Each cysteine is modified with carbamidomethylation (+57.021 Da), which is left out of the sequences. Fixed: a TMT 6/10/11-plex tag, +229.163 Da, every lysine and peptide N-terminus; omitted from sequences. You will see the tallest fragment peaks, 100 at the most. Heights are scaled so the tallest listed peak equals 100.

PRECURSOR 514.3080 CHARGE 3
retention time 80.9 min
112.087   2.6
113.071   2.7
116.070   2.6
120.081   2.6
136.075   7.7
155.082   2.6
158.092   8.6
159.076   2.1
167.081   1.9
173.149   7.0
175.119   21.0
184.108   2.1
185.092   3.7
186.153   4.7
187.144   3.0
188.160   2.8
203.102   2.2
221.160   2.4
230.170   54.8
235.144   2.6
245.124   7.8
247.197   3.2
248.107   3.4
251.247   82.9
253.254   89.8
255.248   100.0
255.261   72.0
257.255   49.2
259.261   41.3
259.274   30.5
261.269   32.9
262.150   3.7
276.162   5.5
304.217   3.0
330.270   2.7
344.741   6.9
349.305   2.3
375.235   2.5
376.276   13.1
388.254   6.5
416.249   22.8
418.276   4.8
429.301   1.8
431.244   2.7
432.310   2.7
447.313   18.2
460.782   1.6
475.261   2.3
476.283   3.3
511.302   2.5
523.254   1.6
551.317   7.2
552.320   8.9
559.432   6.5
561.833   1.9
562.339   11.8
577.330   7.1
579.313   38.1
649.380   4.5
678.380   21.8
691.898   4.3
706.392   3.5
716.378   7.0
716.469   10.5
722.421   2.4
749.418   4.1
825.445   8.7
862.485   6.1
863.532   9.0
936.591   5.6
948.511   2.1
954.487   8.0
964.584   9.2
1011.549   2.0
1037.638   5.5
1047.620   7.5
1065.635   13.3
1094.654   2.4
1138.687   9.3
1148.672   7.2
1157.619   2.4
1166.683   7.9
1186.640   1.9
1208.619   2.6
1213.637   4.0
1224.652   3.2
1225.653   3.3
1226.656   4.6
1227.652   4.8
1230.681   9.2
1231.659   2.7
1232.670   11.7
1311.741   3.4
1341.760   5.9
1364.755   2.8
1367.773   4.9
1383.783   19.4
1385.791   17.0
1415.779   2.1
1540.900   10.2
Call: KEFTTTLSR (confidence 0.90)
Formula: C63[13C]8H119N15[15N]2O20
Precursor mass error: -0.3 ppm
Explained intensity: 23%
Backbone bonds with an ion: 8 of 8
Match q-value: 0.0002
Precursor neutral mass: 1539.902 Da
Order not shown by the fragments: none
Assigned peaks:
230.17 tag ion
678.38 y6
175.12 y1
1065.64 b5
716.47 b2
1540.90 precursor
1138.69 a6
964.58 b4
863.53 b3
825.45 y7
158.09 y1-NH3
954.49 y8
1166.68 b6
245.12 y2-NH3
1047.62 b5-H2O
1148.67 b6-H2O
577.33 y5
559.43 a1
936.59 a4
1037.64 a5
262.15 y2
476.28 y4
120.08 imm(F)
112.09 imm(R-NH3)
375.24 y3

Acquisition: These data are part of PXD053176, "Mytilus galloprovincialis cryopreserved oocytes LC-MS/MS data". The sample material stems from Mytilus galloprovincialis. Conditions of this sample: material: oocytes; multiplexed conditions: seawater control, DMSO 1.5 M, ethylene glycol 1.5 M, each cryoprotectant with flash freezing or monitored slow freezing; fraction: 6. Protease for the digest: trypsin. Mass spectrometer used: LTQ Orbitrap Elite.